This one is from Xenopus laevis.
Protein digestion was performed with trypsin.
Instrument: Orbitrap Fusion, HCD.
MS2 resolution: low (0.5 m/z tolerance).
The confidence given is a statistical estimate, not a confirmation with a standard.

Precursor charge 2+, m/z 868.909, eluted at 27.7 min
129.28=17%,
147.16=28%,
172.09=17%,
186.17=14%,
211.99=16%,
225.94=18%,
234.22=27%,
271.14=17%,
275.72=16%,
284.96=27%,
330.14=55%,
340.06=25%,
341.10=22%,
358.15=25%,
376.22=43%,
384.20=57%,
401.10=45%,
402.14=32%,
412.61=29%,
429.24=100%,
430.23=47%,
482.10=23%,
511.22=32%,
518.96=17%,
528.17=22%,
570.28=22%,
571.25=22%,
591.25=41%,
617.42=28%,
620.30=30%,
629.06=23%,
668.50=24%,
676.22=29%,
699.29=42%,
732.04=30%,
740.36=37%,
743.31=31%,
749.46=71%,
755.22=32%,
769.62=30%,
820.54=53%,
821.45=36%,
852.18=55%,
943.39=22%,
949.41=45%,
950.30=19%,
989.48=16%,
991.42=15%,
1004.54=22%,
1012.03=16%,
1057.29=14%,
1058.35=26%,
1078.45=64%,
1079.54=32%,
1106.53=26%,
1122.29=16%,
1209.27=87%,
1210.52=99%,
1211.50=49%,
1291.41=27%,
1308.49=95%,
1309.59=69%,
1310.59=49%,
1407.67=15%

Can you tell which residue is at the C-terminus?
The residue is lysine (K).

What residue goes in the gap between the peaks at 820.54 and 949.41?
The gap equals 128.87 and corresponds to glutamate (E), which has a residue mass of 129.04.

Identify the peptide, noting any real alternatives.
ASGNVVMEEASASQAASK
Posterior probability: 99%

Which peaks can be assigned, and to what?
b5 429.24 | y13 1308.49 | y8 749.46 | y13 13C 1309.59 | y11 1078.45 | b4 330.14 | y9 820.54 | y10 949.41 | y4 376.22 | y6 591.25 | y9 13C 821.45 | y11 13C 1079.54 | b6-NH3 511.22 | y1 147.16 | y2 234.22 | b11-NH3 1058.35 | y4-H2O 358.15 | b6 528.17 | y10 13C 950.30 | y14 1407.67

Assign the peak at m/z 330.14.
The signal at m/z 330.14 is annotated b4: the first 4 residues (ASGN), charge 1+.

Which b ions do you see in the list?
b4, b5 and b6.

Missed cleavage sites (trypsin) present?
No site was missed.